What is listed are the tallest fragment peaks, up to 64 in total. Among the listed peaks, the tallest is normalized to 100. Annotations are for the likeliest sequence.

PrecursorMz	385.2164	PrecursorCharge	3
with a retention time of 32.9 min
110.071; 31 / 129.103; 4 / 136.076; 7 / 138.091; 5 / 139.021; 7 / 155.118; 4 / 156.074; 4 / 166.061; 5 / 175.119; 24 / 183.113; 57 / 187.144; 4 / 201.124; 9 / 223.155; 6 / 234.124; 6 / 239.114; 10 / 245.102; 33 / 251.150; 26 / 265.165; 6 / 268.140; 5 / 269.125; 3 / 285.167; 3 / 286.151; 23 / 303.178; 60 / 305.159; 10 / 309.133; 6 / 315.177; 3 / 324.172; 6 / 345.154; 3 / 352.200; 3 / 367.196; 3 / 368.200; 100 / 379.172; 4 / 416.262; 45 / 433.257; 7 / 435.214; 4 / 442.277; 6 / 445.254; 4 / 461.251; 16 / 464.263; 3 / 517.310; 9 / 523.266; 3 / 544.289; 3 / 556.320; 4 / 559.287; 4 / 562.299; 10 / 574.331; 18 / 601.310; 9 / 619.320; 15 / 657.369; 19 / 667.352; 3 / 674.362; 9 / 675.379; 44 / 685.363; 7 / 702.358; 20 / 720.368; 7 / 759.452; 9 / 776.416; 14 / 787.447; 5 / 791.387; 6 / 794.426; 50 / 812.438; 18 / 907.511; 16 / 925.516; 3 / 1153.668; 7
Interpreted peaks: y1 +R = 175.119 | y2 +Q = 303.178 | y3 +L = 416.262 | y4 +T = 517.310 | y5 +G = 574.331 | y6 +T = 675.379 | y7 +H = 812.438 | y8 +I = 925.516 | y2-H2O = 285.167 | y2-NH3 = 286.151 | y5-H2O = 556.320 | y6-H2O = 657.369 | y7-H2O = 794.426 | y8-H2O = 907.511 | b4-H2O = 461.251 | b5-H2O = 562.299 | b6-H2O = 619.320 | b7-H2O = 720.368 | a2 = 201.124 | int(IH-CO) = 223.155 | int(HT) = 239.114 | int(IH) = 251.150 | int(IHT) = 352.200 | imm(H) = 110.071
First choice: EVIHTGTLQR [almost certain, 99%]
PTMs: none | Chemical formula: C49H84N16O16 | Calculated mass: 1152.6251 Da | Mass error: +1.9 ppm | Share of listed intensity explained: 53%

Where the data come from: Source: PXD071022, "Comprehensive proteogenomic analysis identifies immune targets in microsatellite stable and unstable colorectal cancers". The sample is from Homo sapiens. Conditions of this sample: material: primary tumor tissue (colon); clinical group: colorectal adenocarcinoma; extract: HLA class I peptides (W6/32 immunoprecipitation). The workflow contained no protease digestion step. Instrument used: Orbitrap Ascend.